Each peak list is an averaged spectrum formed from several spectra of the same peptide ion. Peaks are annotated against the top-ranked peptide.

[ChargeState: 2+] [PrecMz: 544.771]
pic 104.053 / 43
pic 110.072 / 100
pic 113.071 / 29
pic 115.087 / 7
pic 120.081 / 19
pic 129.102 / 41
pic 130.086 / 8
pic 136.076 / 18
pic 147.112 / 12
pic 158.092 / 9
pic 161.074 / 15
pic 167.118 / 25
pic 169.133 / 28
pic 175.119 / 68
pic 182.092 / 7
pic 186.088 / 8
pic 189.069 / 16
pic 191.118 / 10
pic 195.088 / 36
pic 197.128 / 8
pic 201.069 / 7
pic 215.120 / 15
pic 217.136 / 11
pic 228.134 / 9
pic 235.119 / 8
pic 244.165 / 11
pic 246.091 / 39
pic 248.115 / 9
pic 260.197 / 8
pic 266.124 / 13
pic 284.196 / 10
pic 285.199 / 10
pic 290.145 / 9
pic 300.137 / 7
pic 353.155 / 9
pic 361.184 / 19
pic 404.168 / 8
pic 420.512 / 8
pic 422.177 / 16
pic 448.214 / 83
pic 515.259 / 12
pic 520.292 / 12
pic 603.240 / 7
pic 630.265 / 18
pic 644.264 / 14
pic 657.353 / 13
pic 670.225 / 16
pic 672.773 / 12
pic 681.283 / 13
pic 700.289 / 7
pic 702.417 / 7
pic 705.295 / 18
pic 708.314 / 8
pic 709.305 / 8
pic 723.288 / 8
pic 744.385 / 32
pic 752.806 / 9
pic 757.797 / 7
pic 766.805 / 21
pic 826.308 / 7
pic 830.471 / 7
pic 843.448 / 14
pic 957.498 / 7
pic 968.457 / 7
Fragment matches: 110.072 -> immonium H | 175.119 -> y1+ | 104.053 -> immonium M | 246.091 -> b2+ | 744.385 -> y6+ | 843.448 -> y7+ | 657.353 -> y5+ | 520.292 -> y4+ | 158.092 -> y1-NH3+ | 700.289 -> b6+ | 957.498 -> y8+
Interpretation: MNVSHMTIR
Confidence in the match: 0.99
Modified residues: none
Elemental formula: C44H77N15O13S2
Share of listed intensity explained: 31%

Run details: Sample organism: Escherichia coli. The fragmentation method was HCD.